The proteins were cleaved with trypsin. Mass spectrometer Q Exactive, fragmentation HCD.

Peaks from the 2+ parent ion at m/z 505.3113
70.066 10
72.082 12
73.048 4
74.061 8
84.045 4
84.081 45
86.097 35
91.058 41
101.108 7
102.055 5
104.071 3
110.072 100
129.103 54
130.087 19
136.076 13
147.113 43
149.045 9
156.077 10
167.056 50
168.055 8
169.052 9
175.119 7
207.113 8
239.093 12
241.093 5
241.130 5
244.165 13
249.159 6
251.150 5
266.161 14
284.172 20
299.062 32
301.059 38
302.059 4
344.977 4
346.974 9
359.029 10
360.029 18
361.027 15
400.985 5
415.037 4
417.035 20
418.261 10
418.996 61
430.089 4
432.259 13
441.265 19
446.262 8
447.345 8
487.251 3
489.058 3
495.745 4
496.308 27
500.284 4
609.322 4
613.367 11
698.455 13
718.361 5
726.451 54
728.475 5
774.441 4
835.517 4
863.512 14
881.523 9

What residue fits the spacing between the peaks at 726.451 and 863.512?
Spacing 137.061 -> histidine (H), residue mass 137.059.

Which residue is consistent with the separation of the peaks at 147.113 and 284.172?
The difference is 137.059, which corresponds to histidine (H), residue mass 137.059.

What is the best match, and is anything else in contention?
TRLELLHK (confident)

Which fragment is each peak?
110.072 (H immonium), 129.103 (y1-H2O), 726.451 (b6), 84.081 (K-NH3 immonium), 147.113 (y1), 86.097 (L/I immonium), 496.308 (parent-H2O++), 284.172 (y2), 130.087 (y1-NH3), 266.161 (y2-H2O), 863.512 (b7), 698.455 (a6), 432.259 (b7++), 613.367 (b5), 74.061 (a1), 101.108 (K immonium), 241.130 (b2-NH3), 102.055 (E immonium), 84.045 (E-H2O immonium), 500.284 (b4), 835.517 (a7)

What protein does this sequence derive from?
ORC ubiquitin ligase 1 (OBI1, Q5W0B1), residues 90 to 97.